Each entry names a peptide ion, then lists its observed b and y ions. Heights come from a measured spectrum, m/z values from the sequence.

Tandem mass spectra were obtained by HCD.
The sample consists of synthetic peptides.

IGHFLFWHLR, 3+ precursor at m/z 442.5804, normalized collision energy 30
171.113   4% <b2>
175.119   28% <y1>
213.135   32% <y3^2>
288.203   48% <y2>
306.174   8% <y4^2>
308.172   22% <b3>
379.708   21% <y5^2>
425.262   100% <y3>
436.250   6% <y6^2>
455.240   28% <b4>
509.785   20% <y7^2>
568.324   7% <b5>
578.314   4% <y8^2>
606.825   24% <y9^2>
611.341   59% <y4>
715.393   8% <b6>
758.410   68% <y5>
871.494   38% <y6>
1018.562   41% <y7>

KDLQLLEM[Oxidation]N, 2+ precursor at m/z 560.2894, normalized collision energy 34
133.061   100% <y1>
244.129   20% <b2>
280.096   98% <y2>
299.682   1% <b5^2>
356.224   10% <b6^2>
357.213   29% <b3>
409.139   21% <y3>
420.745   2% <b7^2>
485.272   22% <b4>
522.223   14% <y4>
598.356   57% <b5>
635.307   7% <y5>
711.440   39% <b6>
763.365   1% <y6>
840.483   35% <b7>
987.518   6% <b8>

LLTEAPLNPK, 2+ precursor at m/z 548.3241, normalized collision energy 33
147.113   7% <y1>
227.175   56% <b2>
244.166   32% <y2>
284.676   8% <y5^2>
320.195   3% <y6^2>
328.223   10% <b3>
358.208   20% <y3>
435.240   5% <y8^2>
457.266   2% <b4>
471.293   4% <y4>
528.303   1% <b5>
568.345   86% <y5>
639.382   71% <y6>
768.425   31% <y7>
869.473   100% <y8>
982.557   8% <y9>

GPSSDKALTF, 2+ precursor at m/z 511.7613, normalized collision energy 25
155.081   35% <b2>
166.086   100% <y1>
242.114   19% <b3>
267.134   87% <y2>
329.146   4% <b4>
378.698   5% <b8^2>
380.218   2% <y3>
429.222   31% <b9^2>
434.724   2% <y8^2>
444.173   6% <b5>
483.251   25% <y9^2>
572.267   6% <b6>
579.350   6% <y5>
643.305   10% <b7>
694.377   11% <y6>
756.389   70% <b8>
781.409   24% <y7>
857.436   64% <b9>
868.441   46% <y8>

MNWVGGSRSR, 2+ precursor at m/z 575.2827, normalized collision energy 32
175.119   56% <y1>
246.091   100% <b2>
262.151   10% <y2>
310.167   11% <y6^2>
359.701   15% <y7^2>
432.170   63% <b3>
452.741   84% <y8^2>
509.762   63% <y9^2>
562.306   11% <y5>
588.260   9% <b5>
619.327   75% <y6>
718.395   44% <y7>
888.414   5% <b8>
904.475   20% <y8>
975.447   22% <b9>

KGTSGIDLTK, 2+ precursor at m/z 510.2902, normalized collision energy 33
147.113   89% <y1>
186.124   25% <b2>
248.160   82% <y2>
287.171   9% <b3>
330.172   9% <b7^2>
361.245   54% <y3>
431.225   9% <b5>
437.237   9% <b9^2>
476.271   32% <y4>
544.309   23% <b6>
589.356   5% <y5>
646.377   25% <y6>
659.336   87% <b7>
733.409   34% <y7>
772.420   34% <b8>
834.457   32% <y8>
873.468   32% <b9>
891.478   100% <y9>

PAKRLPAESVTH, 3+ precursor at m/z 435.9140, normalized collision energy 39
156.077   100% <y1>
169.097   8% <b2>
227.150   3% <b4^2>
257.124   30% <y2>
283.692   1% <b5^2>
356.193   2% <y3>
367.737   2% <b7^2>
432.259   3% <b8^2>
443.225   3% <y4>
453.293   6% <b4>
475.775   5% <b9^2>
566.377   7% <b5>
569.322   1% <y10^2>
572.267   1% <y5>
604.841   3% <y11^2>
643.305   2% <y6>
734.467   1% <b7>
740.357   1% <y7>
863.510   3% <b8>
950.542   2% <b9>

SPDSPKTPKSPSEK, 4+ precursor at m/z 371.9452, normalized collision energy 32
147.113   42% <y1>
185.092   68% <b2>
230.624   63% <y4^2>
258.145   28% <y7^3>
274.140   12% <y5^2>
276.155   20% <y2>
300.119   40% <b3>
313.503   14% <b9^3>
338.187   3% <y6^2>
363.187   60% <y3>
386.714   38% <y7^2>
387.151   7% <b4>
434.230   5% <y12^3>
437.237   11% <y8^2>
460.240   100% <y4>
466.581   17% <y13^3>
469.751   12% <b9^2>
501.285   8% <y9^2>
547.272   77% <y5>
549.811   30% <y10^2>
593.327   24% <y11^2>
612.299   4% <b6>
650.841   24% <y12^2>
675.367   19% <y6>
713.346   3% <b7>
772.420   56% <y7>
873.468   18% <y8>
938.494   4% <b9>
1001.563   4% <y9>

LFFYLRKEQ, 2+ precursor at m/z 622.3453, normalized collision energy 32
147.076   14% <y1>
261.160   38% <b2>
404.214   3% <y3>
408.228   7% <b3>
418.735   7% <y6^2>
492.269   42% <y7^2>
549.311   9% <b8^2>
560.315   9% <y4>
565.803   39% <y8^2>
673.399   26% <y5>
836.462   52% <y6>
840.477   3% <b6>
968.572   6% <b7>
983.531   100% <y7>
1097.614   6% <b8>
1130.599   13% <y8>

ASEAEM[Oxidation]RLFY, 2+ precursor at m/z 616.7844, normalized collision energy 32
159.076   50% <b2>
182.081   65% <y1>
288.119   40% <b3>
329.150   61% <y2>
359.156   12% <b4>
396.171   27% <b7^2>
437.710   2% <y6^2>
452.713   5% <b8^2>
473.229   4% <y7^2>
488.199   3% <b5>
598.335   33% <y4>
745.370   52% <y5>
791.335   43% <b7>
874.413   73% <y6>
904.419   54% <b8>
945.450   100% <y7>
1051.488   17% <b9>
1074.492   29% <y8>
1161.525   7% <y9>